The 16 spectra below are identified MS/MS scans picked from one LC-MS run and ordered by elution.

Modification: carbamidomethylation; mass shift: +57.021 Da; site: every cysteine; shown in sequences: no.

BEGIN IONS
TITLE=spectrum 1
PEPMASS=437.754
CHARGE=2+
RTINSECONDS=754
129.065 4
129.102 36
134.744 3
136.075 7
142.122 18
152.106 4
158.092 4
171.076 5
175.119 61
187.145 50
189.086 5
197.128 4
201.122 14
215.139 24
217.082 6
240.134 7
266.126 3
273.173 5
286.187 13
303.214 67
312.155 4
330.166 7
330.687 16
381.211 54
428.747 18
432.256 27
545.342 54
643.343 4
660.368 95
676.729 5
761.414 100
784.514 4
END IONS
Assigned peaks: 175.119 = y1; 303.214 = y2; 432.256 = y3; 545.342 = y4; 273.173 = y4 2+; 660.368 = y5; 330.687 = y5 2+; 761.414 = y6; 381.211 = y6 2+; 215.139 = b2; 330.166 = b3; 158.092 = y1-NH3; 286.187 = y2-NH3; 643.343 = y5-NH3; 197.128 = b2-H2O; 312.155 = b3-H2O; 187.145 = a2; 428.747 = p-H2O 2+; 189.086 = int(TD-CO); 217.082 = int(TD)
Sequence: ITDIEKR
Reliability: secure
Cleavages seen: 6 of 6

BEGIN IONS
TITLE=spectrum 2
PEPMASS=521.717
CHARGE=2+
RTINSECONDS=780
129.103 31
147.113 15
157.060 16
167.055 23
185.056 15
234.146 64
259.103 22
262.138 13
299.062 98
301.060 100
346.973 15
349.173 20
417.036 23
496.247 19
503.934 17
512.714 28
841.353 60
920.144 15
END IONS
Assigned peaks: 147.113 = y1; 234.146 = y2; 349.173 = y3; 496.247 = y4; 841.353 = y7; 259.103 = b3; 129.103 = y1-H2O; 185.056 = b2-NH3; 512.714 = p-H2O 2+
Sequence: SNGCQFDSK
Reliability: secure
Cleavages seen: 6 of 8

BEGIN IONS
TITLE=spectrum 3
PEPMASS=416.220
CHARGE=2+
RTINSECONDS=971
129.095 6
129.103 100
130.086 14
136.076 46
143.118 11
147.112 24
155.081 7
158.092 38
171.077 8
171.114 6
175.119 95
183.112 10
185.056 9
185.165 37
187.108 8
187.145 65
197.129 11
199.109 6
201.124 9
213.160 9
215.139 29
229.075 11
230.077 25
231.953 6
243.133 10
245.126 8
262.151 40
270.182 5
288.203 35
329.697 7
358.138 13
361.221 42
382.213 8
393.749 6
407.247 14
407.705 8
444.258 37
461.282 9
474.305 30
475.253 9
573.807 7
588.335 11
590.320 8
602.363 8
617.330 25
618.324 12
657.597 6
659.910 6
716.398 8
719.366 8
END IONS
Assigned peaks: 175.119 = y1; 262.151 = y2; 361.221 = y3; 474.305 = y4; 602.363 = y5; 230.077 = b2; 358.138 = b3; 158.092 = y1-NH3; 245.126 = y2-NH3; 407.705 = p-NH3 2+
Sequence: DNQLVSR
Reliability: secure
Cleavages seen: 5 of 6

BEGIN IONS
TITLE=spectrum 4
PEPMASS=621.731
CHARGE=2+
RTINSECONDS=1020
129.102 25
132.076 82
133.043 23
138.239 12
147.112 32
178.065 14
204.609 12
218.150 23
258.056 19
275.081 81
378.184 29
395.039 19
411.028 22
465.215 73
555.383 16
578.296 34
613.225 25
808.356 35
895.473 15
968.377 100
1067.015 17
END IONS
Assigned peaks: 147.112 = y1; 218.150 = y2; 378.184 = y3; 465.215 = y4; 578.296 = y5; 808.356 = y7; 968.377 = y8; 275.081 = b2; 129.102 = y1-H2O; 258.056 = b2-NH3; 613.225 = p-NH3 2+; 133.043 = immonium C(cam)
Sequence: NCCDDLSCAK
Reliability: secure
Cleavages seen: 7 of 9

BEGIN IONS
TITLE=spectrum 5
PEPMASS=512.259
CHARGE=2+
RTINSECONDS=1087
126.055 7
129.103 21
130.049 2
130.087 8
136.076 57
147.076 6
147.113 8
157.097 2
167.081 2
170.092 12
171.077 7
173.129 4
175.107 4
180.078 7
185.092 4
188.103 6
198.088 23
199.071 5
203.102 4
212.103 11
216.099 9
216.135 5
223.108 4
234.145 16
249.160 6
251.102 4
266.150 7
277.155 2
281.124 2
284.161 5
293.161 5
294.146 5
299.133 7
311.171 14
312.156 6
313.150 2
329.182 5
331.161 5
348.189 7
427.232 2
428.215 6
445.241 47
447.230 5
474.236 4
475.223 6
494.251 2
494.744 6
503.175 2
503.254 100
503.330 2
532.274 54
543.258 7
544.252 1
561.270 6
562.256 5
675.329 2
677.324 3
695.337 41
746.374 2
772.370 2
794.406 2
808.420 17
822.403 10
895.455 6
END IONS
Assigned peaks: 147.113 = y1; 234.145 = y2; 348.189 = y3; 445.241 = y4; 532.274 = y5; 695.337 = y6; 808.420 = y7; 895.455 = y8; 216.099 = b2; 329.182 = b3; 129.103 = y1-H2O; 130.087 = y1-NH3; 216.135 = y2-H2O; 331.161 = y3-NH3; 427.232 = y4-H2O; 428.215 = y4-NH3; 677.324 = y6-H2O; 198.088 = b2-H2O; 199.071 = b2-NH3; 311.171 = b3-H2O; 312.156 = b3-NH3; 474.236 = b4-H2O; 475.223 = b4-NH3; 561.270 = b5-H2O; 562.256 = b5-NH3; 772.370 = b7-H2O; 188.103 = a2; 503.254 = p-H2O 2+; 157.097 = int(SP-CO); 167.081 = int(SP-H2O); 185.092 = int(SP); 212.103 = int(PN); 223.108 = int(YS-CO); 249.160 = int(IY-CO); 251.102 = int(YS); 277.155 = int(IY); 281.124 = int(SPN-H2O); 299.133 = int(SPN); 136.076 = immonium Y
Sequence: QSIYSPNSK
Reliability: secure
Cleavages seen: 8 of 8

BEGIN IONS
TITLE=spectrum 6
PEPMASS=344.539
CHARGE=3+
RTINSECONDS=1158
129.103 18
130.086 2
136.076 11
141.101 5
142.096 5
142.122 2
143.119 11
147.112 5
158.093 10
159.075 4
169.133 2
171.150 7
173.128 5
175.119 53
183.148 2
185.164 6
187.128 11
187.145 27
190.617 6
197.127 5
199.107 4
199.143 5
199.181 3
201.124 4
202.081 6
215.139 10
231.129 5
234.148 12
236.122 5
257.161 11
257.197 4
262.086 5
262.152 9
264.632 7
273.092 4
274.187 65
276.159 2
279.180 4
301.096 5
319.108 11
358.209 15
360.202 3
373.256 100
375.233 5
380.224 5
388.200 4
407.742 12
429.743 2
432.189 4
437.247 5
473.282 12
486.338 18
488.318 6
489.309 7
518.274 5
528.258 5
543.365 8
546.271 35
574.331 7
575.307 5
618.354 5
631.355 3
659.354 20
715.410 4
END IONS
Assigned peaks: 175.119 = y1; 274.187 = y2; 373.256 = y3; 486.338 = y4; 543.365 = y5; 388.200 = b3; 546.271 = b5; 659.354 = b6; 158.093 = y1-NH3; 257.161 = y2-NH3; 236.122 = b4-H2O 2+; 528.258 = b5-H2O; 264.632 = b5-H2O 2+; 360.202 = a3; 518.274 = a5; 631.355 = a6; 159.075 = int(TG); 171.150 = int(VV-CO); 199.143 = int(VV); 262.086 = int(CT); 301.096 = int(CTG-H2O); 319.108 = int(CTG); 432.189 = int(CTGL)
Sequence: KVCTGLVVR
Reliability: secure
Cleavages seen: 6 of 8

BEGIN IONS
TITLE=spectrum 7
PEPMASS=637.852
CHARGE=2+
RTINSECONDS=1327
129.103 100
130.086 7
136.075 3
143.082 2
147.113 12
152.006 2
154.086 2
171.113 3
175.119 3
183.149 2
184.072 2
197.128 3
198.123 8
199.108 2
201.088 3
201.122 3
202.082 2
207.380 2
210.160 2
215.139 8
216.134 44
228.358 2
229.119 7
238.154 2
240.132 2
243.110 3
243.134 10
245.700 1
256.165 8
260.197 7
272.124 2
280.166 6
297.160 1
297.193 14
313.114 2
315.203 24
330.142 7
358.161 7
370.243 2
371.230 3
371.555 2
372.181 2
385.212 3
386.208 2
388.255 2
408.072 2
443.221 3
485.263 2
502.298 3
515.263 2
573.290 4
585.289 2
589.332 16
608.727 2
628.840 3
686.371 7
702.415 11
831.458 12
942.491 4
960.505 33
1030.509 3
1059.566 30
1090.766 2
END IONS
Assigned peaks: 147.113 = y1; 260.197 = y2; 388.255 = y3; 502.298 = y4; 589.332 = y5; 702.415 = y6; 831.458 = y7; 960.505 = y8; 1059.566 = y9; 216.134 = b2; 315.203 = b3; 573.290 = b5; 686.371 = b6; 129.103 = y1-H2O; 130.086 = y1-NH3; 370.243 = y3-H2O; 371.230 = y3-NH3; 942.491 = y8-H2O; 198.123 = b2-H2O; 199.108 = b2-NH3; 297.193 = b3-H2O; 628.840 = p-H2O 2+; 184.072 = int(SN-H2O); 201.122 = int(IS); 202.082 = int(SN); 215.139 = int(EI-CO); 229.119 = int(VE); 243.110 = int(NQ); 243.134 = int(EI); 330.142 = int(SNQ); 358.161 = int(VEE)
Sequence: SKVEEISNQLK
Reliability: secure
Cleavages seen: 9 of 10

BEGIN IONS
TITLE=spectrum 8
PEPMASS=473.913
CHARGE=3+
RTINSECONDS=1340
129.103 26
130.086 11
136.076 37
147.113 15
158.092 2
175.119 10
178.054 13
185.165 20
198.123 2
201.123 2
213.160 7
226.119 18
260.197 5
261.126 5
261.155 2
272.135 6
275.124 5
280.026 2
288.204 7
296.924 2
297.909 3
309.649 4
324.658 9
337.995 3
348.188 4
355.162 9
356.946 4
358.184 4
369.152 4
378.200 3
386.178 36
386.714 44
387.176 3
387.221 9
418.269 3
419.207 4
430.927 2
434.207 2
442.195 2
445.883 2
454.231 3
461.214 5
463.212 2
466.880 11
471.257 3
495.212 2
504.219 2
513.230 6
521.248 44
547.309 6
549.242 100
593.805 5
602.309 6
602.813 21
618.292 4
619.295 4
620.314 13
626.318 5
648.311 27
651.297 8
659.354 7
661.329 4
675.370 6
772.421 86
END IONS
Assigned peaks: 147.113 = y1; 260.197 = y2; 418.269 = y4; 547.309 = y5; 675.370 = y6; 772.421 = y7; 386.714 = y7 2+; 272.135 = b2; 386.178 = b3; 549.242 = b4; 275.124 = b4 2+; 648.311 = b5; 324.658 = b5 2+; 129.103 = y1-H2O; 130.086 = y1-NH3; 201.123 = y4-NH3 2+; 378.200 = y7-NH3 2+; 369.152 = b3-NH3; 358.184 = a3; 521.248 = a4; 620.314 = a5; 198.123 = int(PQ-CO); 226.119 = int(PQ); 355.162 = int(PQE); 442.195 = int(PQES); 454.231 = int(VPQE); 513.230 = int(PQESA); 626.318 = int(PQESAI); 136.076 = immonium Y
Sequence: RDNYVPQESAIK
Reliability: secure
Cleavages seen: 9 of 11
Another precursor seems to contribute: KLDNM[Oxidation]FTSDSNK/3 at m/z 472.55, with 261.155 = y2; 348.188 = y3; 463.212 = y4; 471.257 = b4; 618.292 = b5; 651.297 = y6

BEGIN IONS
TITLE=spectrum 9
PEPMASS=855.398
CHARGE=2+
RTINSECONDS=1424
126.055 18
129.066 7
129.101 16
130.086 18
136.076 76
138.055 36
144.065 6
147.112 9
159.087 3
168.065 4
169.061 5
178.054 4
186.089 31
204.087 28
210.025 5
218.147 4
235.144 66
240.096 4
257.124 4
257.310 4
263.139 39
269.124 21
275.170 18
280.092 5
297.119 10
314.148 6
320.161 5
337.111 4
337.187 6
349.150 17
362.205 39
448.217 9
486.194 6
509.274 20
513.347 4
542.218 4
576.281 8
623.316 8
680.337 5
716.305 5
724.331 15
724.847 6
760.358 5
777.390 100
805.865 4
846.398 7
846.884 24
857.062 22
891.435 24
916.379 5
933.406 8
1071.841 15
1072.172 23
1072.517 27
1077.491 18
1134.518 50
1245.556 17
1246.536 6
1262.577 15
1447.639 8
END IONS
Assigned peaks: 147.112 = y1; 218.147 = y2; 275.170 = y3; 362.205 = y4; 509.274 = y5; 623.316 = y6; 680.337 = y7; 777.390 = y8; 891.435 = y9; 1077.491 = y11; 1134.518 = y12; 1262.577 = y13; 1447.639 = y15; 724.331 = y15 2+; 805.865 = y16 2+; 263.139 = b2; 320.161 = b3; 448.217 = b4; 576.281 = b5; 933.406 = b9; 129.101 = y1-H2O; 130.086 = y1-NH3; 760.358 = y8-NH3; 1245.556 = y13-NH3; 916.379 = b9-NH3; 235.144 = a2; 846.398 = p-H2O 2+; 846.884 = p-NH3 2+; 129.066 = int(GA); 186.089 = int(GQ); 257.124 = int(QQ); 269.124 = int(NPG); 314.148 = int(GQQ); 349.150 = int(YGQ); 136.076 = immonium Y
Sequence: VYGQQGGENPGNFSGAK
Reliability: secure
Cleavages seen: 15 of 16

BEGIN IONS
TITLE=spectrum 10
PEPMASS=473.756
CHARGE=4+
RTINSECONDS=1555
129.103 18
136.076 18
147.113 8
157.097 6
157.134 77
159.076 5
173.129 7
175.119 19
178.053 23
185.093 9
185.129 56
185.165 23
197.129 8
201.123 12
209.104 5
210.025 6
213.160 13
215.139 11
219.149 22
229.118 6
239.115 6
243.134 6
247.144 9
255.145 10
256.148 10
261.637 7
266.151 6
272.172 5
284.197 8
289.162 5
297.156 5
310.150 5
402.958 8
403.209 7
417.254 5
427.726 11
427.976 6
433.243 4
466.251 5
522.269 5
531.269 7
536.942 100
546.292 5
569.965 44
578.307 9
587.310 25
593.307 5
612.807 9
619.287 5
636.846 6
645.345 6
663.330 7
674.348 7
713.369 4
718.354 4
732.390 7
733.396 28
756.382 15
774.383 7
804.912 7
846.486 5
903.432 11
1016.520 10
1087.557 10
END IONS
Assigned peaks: 175.119 = y1; 289.162 = y2; 417.254 = y3; 266.151 = y4 2+; 645.345 = y5; 774.383 = y6; 903.432 = y7; 1016.520 = y8; 1087.557 = y9; 612.807 = y10 2+; 663.330 = y11 2+; 756.382 = y13 2+; 804.912 = y14 2+; 536.942 = y14 3+; 402.958 = y14 4+; 569.965 = y15 3+; 427.726 = y15 4+; 185.129 = b2; 284.197 = b3; 157.134 = a2; 157.097 = int(PS-CO); 173.129 = int(VT-CO); 185.093 = int(PS); 185.165 = int(IV-CO); 197.129 = int(VP); 201.123 = int(VT); 209.104 = int(HA); 213.160 = int(IV); 215.139 = int(IE-CO); 239.115 = int(TH); 243.134 = int(IE); 310.150 = int(THA); 522.269 = int(PSVTH); 593.307 = int(PSVTHA); 403.209 = y14 4+ isotope; 427.976 = y15 4+ isotope
Sequence: AIVPSVTHAIEENNKNR
Reliability: secure
Cleavages seen: 14 of 16

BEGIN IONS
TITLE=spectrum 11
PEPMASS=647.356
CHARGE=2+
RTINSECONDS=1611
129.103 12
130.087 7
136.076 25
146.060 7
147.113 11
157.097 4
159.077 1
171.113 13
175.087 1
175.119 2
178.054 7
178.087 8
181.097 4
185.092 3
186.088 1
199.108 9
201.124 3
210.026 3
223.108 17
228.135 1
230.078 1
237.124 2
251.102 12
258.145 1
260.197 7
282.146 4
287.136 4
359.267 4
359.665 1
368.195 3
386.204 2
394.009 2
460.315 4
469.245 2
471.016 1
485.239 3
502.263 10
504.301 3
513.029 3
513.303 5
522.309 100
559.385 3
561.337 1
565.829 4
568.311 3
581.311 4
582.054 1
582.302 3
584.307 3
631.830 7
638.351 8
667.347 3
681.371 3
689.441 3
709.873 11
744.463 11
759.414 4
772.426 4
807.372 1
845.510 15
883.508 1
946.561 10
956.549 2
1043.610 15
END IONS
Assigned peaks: 147.113 = y1; 260.197 = y2; 359.267 = y3; 460.315 = y4; 559.385 = y5; 744.463 = y7; 845.510 = y8; 946.561 = y9; 1043.610 = y10; 522.309 = y10 2+; 565.829 = y11 2+; 251.102 = b2; 129.103 = y1-H2O; 130.087 = y1-NH3; 513.303 = y10-H2O 2+; 223.108 = a2; 638.351 = p-H2O 2+; 157.097 = int(SP-CO); 159.077 = int(TG); 171.113 = int(PT-CO); 181.097 = int(PT-H2O); 185.092 = int(SP); 186.088 = int(GQ); 199.108 = int(PT); 201.124 = int(VT); 228.135 = int(QV); 287.136 = int(TGQ); 386.204 = int(TGQV); 485.239 = int(PTTGQ); 584.307 = int(PTTGQV); 136.076 = immonium Y
Sequence: YSPTTGQVTVIK
Reliability: secure
Cleavages seen: 10 of 11

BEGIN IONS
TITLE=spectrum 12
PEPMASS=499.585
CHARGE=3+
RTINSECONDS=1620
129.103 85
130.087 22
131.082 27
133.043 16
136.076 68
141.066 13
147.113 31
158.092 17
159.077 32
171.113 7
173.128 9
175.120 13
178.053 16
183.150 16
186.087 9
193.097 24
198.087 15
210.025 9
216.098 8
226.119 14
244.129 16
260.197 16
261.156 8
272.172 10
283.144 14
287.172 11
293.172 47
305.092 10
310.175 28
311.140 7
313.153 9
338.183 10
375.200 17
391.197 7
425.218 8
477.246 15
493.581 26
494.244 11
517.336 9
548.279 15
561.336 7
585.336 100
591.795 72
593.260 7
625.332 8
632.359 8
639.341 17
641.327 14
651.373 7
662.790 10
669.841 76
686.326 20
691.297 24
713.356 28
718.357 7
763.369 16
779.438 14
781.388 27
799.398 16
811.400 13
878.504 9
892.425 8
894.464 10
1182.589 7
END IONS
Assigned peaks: 147.113 = y1; 260.197 = y2; 517.336 = y4; 632.359 = y5; 779.438 = y6; 878.504 = y7; 548.279 = y9 2+; 1182.589 = y10; 591.795 = y10 2+; 641.327 = y11 2+; 669.841 = y12 2+; 713.356 = y13 2+; 159.077 = b2; 216.098 = b3; 129.103 = y1-H2O; 130.087 = y1-NH3; 141.066 = b2-H2O; 198.087 = b3-H2O; 131.082 = a2; 493.581 = p-H2O 3+; 226.119 = int(SGV-H2O); 244.129 = int(SGV); 305.092 = int(SGC); 391.197 = int(FDK); 133.043 = immonium C(cam)
Sequence: ASGVSGCVFDKELK
Reliability: secure
Cleavages seen: 11 of 13

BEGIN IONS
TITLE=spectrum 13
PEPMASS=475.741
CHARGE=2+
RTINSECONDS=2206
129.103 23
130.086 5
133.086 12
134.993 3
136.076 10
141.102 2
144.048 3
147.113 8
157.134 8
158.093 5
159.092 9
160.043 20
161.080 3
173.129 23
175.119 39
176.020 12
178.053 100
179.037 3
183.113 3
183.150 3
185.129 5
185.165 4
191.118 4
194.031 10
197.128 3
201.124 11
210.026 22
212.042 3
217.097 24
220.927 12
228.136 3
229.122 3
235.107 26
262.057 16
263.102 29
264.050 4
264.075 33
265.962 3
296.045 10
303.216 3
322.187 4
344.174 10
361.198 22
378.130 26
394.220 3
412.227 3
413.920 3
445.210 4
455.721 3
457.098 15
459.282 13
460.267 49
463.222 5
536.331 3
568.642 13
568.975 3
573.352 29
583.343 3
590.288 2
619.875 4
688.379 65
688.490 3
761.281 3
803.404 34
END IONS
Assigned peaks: 175.119 = y1; 361.198 = y2; 460.267 = y3; 573.352 = y4; 688.379 = y5; 803.404 = y6; 263.102 = b2; 378.130 = b3; 590.288 = b5; 158.093 = y1-NH3; 344.174 = y2-NH3; 235.107 = a2; 159.092 = immonium W
Sequence: FDDIVWR
Reliability: secure
Cleavages seen: 6 of 6

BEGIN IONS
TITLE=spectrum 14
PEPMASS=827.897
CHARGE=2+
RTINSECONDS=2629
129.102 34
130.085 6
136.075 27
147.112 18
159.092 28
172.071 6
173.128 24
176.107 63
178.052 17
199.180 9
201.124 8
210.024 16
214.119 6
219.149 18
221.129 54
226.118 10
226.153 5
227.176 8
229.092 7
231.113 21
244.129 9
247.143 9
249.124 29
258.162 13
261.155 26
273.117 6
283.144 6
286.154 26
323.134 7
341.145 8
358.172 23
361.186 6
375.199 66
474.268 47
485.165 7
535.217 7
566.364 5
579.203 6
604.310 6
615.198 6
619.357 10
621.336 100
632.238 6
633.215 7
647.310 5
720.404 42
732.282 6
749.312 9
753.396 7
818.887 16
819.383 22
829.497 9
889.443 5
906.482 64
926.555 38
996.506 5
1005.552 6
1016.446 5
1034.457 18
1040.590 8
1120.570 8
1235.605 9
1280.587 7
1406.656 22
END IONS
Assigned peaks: 147.112 = y1; 261.155 = y2; 375.199 = y3; 474.268 = y4; 621.336 = y5; 720.404 = y6; 906.482 = y7; 1005.552 = y8; 1120.570 = y9; 1235.605 = y10; 1406.656 = y12; 249.124 = b2; 535.217 = b5; 749.312 = b7; 1034.457 = b9; 1280.587 = b11; 129.102 = y1-H2O; 130.085 = y1-NH3; 244.129 = y2-NH3; 358.172 = y3-NH3; 604.310 = y5-NH3; 231.113 = b2-H2O; 632.238 = b6-H2O; 633.215 = b6-NH3; 732.282 = b7-NH3; 1016.446 = b9-H2O; 221.129 = a2; 818.887 = p-H2O 2+; 819.383 = p-NH3 2+; 172.071 = int(GN); 214.119 = int(VN); 219.149 = int(VF-CO); 229.092 = int(NN); 247.143 = int(VF); 258.162 = int(VW-CO); 273.117 = int(TGN); 286.154 = int(VW); 361.186 = int(FVN); 159.092 = immonium W
Sequence: FTGNDDVWVFVNNK
Reliability: secure
Cleavages seen: 11 of 13

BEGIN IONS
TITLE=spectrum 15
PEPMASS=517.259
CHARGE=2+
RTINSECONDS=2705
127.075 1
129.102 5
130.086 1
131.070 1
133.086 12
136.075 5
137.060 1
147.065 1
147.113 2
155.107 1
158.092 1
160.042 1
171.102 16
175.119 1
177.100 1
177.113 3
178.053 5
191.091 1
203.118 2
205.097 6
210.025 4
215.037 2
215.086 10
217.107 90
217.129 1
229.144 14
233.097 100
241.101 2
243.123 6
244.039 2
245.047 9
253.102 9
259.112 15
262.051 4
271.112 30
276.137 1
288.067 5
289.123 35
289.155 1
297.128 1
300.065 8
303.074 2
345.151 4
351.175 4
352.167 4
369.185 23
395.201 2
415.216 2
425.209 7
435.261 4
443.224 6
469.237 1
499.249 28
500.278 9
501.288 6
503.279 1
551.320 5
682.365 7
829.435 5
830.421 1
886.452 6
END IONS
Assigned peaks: 147.113 = y1; 551.320 = y5; 682.365 = y6; 829.435 = y7; 415.216 = y7 2+; 886.452 = y8; 205.097 = b2; 352.167 = b3; 129.102 = y1-H2O; 130.086 = y1-NH3; 177.100 = a2
Sequence: FGFMSAFVK
Reliability: probable
Cleavages seen: 5 of 8

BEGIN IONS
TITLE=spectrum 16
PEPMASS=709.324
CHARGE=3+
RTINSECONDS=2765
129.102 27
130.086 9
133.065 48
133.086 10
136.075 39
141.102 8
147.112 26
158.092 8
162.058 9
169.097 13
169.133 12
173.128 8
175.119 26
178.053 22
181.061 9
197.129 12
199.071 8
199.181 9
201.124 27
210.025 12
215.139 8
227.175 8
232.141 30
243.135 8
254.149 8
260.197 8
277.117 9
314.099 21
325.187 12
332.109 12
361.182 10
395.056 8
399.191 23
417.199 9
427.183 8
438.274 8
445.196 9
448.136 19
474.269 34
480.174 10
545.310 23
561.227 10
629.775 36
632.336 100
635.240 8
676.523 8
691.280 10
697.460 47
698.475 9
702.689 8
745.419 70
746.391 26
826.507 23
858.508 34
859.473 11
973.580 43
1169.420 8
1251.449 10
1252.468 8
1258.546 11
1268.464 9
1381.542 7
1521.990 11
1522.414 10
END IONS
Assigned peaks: 175.119 = y1; 232.141 = y2; 361.182 = y3; 474.269 = y4; 545.310 = y5; 632.336 = y6; 745.419 = y7; 858.508 = y8; 480.174 = b4; 1169.420 = b11; 1268.464 = b12; 1381.542 = b13; 158.092 = y1-NH3; 1251.449 = b12-NH3; 136.075 = immonium Y
Sequence: SDYNGPTCCGGVILSALEGR
Reliability: secure
Cleavages seen: 10 of 19

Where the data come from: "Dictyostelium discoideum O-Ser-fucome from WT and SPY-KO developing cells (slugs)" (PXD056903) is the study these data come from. The sample was prepared from Dictyostelium discoideum. The sample: strain: AX3; genotype: wild type; treatment: immunoprecipitation with anti-O-Ser-fucose antibody; extract: anti-FOS immunoprecipitate. The digestion used trypsin. The fragmentation method was HCD, and the measurements were made on Q Exactive Plus.